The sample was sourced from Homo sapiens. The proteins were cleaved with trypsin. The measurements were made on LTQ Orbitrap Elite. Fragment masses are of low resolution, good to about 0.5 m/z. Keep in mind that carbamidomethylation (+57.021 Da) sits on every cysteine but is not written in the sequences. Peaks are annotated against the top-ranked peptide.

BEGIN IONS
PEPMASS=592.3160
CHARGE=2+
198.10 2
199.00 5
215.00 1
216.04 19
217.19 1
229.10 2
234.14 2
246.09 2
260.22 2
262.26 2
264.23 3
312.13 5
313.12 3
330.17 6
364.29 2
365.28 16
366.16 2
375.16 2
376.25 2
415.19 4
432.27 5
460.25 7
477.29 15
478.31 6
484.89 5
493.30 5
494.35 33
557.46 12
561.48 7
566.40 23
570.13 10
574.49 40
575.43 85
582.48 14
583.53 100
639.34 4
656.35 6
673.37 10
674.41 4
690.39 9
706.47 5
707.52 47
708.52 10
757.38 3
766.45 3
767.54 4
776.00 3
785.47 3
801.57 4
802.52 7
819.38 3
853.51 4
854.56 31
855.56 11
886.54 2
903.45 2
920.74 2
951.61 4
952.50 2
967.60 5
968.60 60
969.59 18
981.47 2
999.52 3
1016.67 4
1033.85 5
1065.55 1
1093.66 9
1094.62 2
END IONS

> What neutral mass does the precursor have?
(m/z − 1.00728) × 2 = 1182.617 Da.

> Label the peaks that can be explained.
264.23 y2
365.28 y3
494.35 y4
707.52 y6
854.56 y7
968.60 y8
484.89 y8^2+
216.04 b2
330.17 b3
477.29 b4
690.39 b6
819.38 b7
951.61 y8-17
198.10 b2-18
312.13 b3-18
460.25 b4-17
673.37 b6-17
802.52 b7-17
903.45 b8-17
1016.67 b9-17
583.53 precursor-18^2+
366.16 y3 isotope
478.31 b4 isotope
674.41 b6-17 isotope
708.52 y6 isotope
855.56 y7 isotope
952.50 y8-17 isotope
969.59 y8 isotope

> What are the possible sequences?
#1 TNNFNVETLK(+4.03), secure

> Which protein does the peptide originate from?
Glycogen [starch] synthase, muscle (GYS1, P13807), residues 372 to 381; it is shared, with other genes numbering 1.

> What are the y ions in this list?
y2, y3, y4, y6, y7 and y8.

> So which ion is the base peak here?
The identity of the m/z 583.53 peak is precursor-18^2+: the whole peptide after loss of water.

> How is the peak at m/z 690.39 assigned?
m/z 690.39 is identified as b6, representing the first 6 residues (TNNFNV), charge 1+.